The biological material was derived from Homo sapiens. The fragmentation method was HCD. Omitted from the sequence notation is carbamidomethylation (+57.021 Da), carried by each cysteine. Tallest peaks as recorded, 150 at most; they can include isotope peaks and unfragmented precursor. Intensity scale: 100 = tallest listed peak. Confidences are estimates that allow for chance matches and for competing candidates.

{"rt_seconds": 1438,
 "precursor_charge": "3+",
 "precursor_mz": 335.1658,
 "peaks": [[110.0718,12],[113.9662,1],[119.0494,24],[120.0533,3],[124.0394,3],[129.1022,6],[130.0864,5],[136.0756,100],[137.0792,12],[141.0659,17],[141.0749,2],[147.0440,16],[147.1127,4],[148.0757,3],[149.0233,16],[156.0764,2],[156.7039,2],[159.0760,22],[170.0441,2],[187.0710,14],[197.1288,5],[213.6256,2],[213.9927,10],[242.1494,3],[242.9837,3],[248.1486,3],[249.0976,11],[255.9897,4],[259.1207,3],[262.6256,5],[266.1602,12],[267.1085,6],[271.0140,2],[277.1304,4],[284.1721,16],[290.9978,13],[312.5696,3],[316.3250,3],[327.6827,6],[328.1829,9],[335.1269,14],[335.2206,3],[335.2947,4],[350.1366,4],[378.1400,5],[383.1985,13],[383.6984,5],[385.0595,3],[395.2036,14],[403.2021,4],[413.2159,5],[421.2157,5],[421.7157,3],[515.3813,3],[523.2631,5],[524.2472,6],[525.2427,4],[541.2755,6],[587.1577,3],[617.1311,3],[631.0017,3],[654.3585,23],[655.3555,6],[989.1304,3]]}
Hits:
  YGELQEHK: almost certain, 99%
Monoisotopic mass: 1002.4771 Da; Matched intensity: 59%; Bonds covered: 5 of 7; Protein: V-set and transmembrane domain-containing protein 2A (VSTM2A, Q8TAG5); Residues the ladder does not order: Y1-E3
Assignments: y1 = 147.11, y2 = 284.17, y3 = 413.22, y4 = 541.28, y5 = 654.36, y5²⁺ = 327.68, b3 = 350.14, y1-H2O = 129.10, y1-NH3 = 130.09, y2-H2O = 266.16, y3-H2O = 395.20, y4-H2O = 523.26, y4-NH3 = 524.25, y4-NH3²⁺ = 262.63, y6-H2O²⁺ = 383.20, internal GE-CO = 159.08, internal GE = 187.07, internal LQ = 242.15, internal EH-H2O = 249.10, internal EH = 267.11, imm H = 110.07, imm Y = 136.08, imm Y 13C = 137.08, y6-H2O²⁺ 13C = 383.70